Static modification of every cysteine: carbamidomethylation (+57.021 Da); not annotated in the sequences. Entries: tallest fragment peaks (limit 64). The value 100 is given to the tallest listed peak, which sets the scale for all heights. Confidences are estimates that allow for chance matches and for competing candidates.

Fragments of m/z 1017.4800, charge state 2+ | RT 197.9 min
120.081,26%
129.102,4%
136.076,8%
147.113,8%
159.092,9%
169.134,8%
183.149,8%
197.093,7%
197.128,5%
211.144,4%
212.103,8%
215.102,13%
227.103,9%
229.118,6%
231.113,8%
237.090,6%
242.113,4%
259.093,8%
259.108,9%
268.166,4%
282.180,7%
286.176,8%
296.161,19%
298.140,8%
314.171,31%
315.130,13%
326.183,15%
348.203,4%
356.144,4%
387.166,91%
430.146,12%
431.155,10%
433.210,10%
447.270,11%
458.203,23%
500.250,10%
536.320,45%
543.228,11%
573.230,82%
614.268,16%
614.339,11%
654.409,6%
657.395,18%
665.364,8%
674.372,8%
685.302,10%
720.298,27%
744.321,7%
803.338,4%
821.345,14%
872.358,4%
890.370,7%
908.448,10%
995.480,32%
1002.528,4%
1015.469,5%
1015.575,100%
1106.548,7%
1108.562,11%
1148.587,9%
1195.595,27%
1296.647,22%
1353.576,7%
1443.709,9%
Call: Q[Deamidated]FQADFTSLSDQEPLHVA
Certainty: weak
Could also be: QFQADFTSLSDQEPLHVA selected as M+1 [weak]
Annotated peaks (first sequence):
326.18,y3
536.32,y5
665.36,y6
908.45,y8
995.48,y9
1108.56,y10
1195.60,y11
1296.65,y12
1443.71,y13
259.11,b2-H2O
387.17,b3-H2O
458.20,b4-H2O
573.23,b5-H2O
720.30,b6-H2O
821.35,b7-H2O
183.15,int. PL-CO
211.14,int. PL
227.10,int. EP
315.13,int. QAD
348.20,int. PLH
447.27,int. PLHV
120.08,Imm-F

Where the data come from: Material from Homo sapiens was analysed. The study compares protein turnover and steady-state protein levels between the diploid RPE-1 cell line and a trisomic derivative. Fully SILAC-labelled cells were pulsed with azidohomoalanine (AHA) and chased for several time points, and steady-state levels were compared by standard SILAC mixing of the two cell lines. Experimental condition: strain: RPE-1; material: cells; time: 2 h chase. Which fragmentation method? HCD.